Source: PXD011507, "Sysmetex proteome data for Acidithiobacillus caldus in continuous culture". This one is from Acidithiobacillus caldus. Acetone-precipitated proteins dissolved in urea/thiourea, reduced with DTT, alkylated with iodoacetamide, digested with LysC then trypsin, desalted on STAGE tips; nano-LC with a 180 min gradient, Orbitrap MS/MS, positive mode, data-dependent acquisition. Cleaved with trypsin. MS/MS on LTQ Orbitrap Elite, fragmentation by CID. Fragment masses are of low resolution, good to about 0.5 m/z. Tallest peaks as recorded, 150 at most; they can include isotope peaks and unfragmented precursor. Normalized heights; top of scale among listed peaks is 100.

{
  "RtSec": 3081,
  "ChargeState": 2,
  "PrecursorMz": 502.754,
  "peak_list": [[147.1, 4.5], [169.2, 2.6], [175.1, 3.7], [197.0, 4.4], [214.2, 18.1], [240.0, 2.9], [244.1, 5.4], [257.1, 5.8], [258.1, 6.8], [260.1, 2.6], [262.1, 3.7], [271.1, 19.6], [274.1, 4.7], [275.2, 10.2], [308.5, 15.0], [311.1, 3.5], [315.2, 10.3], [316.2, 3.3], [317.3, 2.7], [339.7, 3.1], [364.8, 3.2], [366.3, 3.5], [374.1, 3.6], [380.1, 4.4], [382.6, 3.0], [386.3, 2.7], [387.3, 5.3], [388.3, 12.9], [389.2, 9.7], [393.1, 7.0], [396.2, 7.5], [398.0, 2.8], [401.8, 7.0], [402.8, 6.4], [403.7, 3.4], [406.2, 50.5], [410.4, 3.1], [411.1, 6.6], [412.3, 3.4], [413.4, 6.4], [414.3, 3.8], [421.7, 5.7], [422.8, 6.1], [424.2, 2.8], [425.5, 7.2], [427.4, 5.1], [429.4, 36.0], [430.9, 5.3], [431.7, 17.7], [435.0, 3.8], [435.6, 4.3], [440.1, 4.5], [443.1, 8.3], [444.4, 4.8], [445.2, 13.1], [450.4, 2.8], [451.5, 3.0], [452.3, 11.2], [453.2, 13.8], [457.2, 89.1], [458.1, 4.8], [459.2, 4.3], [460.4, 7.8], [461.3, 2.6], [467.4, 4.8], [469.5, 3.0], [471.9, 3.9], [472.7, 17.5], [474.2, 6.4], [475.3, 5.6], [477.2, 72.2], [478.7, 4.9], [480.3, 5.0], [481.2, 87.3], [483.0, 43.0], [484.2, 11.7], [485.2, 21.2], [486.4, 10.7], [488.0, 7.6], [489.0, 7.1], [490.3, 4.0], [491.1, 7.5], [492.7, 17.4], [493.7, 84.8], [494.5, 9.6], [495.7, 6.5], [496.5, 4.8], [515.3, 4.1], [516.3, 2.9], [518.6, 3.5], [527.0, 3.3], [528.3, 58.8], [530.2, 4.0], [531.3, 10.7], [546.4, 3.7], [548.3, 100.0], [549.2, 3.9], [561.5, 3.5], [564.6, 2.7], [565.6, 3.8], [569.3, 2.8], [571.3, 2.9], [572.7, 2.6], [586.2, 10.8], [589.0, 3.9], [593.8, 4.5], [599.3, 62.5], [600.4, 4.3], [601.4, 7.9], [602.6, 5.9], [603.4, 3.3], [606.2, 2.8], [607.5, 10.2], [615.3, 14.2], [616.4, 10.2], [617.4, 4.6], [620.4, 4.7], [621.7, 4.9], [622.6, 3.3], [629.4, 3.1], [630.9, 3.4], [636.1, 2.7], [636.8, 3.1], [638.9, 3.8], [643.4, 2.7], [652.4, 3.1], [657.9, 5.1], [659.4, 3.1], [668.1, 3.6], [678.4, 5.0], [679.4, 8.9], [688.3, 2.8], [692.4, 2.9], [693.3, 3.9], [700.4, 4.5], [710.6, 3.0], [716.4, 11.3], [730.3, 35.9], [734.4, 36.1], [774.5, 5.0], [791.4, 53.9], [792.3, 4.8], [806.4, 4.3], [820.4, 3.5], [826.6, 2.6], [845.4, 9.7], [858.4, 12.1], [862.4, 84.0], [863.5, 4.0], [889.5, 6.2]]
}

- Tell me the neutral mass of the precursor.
  Result 1003.493 Da; calc: (m/z − 1.00728) × 2.

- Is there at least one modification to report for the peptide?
  Yes, this peptide carries carbamylation on the N-terminus.

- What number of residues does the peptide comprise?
  9 residues in total.

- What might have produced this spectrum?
    (carb)-VAGWAAMQK (90%)

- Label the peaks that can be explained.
  147.1: y1, 214.2: b2, 271.1: b3, 275.2: y2, 388.3: y3-18, 406.2: y3, 431.7: y8^2+, 457.2: b4, 458.1: b4 isotope, 477.2: y4, 493.7: prec-18^2+, 528.3: b5, 531.3: y5-17, 548.3: y5, 549.2: y5 isotope, 599.3: b6, 600.4: b6 isotope, 716.4: y6-18, 730.3: b7, 734.4: y6, 791.4: y7, 792.3: y7 isotope, 845.4: y8-17, 858.4: b8, 862.4: y8, 863.5: y8 isotope